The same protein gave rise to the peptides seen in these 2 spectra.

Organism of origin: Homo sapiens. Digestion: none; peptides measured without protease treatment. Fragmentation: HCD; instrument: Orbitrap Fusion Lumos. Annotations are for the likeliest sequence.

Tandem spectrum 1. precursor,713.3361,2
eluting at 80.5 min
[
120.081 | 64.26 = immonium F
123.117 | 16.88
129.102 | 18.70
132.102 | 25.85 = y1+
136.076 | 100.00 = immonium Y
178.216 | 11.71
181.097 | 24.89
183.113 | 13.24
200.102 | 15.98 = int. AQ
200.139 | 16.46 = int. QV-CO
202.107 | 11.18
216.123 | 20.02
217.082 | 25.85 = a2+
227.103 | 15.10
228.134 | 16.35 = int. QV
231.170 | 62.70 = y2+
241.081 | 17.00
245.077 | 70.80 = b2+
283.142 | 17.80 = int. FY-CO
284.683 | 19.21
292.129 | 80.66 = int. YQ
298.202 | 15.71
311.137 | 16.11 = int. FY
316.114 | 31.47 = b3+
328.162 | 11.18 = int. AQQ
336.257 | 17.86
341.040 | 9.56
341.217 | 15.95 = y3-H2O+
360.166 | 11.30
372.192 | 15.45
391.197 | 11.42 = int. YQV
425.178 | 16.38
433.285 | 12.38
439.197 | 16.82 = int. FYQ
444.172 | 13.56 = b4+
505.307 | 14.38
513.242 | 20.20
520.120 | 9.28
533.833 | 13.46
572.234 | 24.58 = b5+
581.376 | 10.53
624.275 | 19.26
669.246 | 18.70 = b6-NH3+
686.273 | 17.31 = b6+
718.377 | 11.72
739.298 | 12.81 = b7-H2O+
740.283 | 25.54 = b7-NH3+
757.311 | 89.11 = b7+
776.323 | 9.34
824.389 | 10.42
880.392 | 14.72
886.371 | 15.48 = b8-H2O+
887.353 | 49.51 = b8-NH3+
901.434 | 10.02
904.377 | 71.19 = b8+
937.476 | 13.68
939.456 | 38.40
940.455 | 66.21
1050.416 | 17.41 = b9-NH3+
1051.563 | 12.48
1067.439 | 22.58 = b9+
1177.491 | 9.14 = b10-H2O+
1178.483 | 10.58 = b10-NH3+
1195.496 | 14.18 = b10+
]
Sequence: DEAQQNAFYQVL (0.99)

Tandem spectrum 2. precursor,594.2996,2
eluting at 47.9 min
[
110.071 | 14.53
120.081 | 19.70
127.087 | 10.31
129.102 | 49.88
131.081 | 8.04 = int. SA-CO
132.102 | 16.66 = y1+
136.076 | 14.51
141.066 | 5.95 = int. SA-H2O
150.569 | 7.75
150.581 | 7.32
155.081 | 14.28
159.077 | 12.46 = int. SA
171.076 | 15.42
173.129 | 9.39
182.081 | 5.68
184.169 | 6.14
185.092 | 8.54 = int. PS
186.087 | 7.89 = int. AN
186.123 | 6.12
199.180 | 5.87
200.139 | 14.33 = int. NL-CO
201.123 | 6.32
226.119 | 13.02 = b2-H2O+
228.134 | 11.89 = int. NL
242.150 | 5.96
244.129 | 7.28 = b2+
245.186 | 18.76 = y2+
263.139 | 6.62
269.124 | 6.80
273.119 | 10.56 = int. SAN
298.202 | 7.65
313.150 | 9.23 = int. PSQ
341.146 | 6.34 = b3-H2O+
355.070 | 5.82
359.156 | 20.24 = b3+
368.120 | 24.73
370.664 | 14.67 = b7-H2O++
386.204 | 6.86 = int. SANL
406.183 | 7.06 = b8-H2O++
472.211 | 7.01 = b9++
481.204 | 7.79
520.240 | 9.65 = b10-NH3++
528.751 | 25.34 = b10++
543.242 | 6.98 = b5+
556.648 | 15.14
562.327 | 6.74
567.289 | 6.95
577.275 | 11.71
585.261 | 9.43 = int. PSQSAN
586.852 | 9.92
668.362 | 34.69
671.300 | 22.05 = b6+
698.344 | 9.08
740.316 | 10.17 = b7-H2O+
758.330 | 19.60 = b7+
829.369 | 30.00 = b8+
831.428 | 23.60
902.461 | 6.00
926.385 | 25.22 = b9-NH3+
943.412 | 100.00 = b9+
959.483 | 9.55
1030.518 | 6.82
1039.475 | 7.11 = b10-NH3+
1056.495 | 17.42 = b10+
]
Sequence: KDDPSQSANLL (0.99)

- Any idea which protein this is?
  Immunoglobulin G-binding protein A (spa, P38507, Staphylococcus aureus).

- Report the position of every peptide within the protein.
  DEAQQNAFYQVL (40-51), KDDPSQSANLL (188-198).

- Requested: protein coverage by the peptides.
  23 of the 508 residues, or 5%.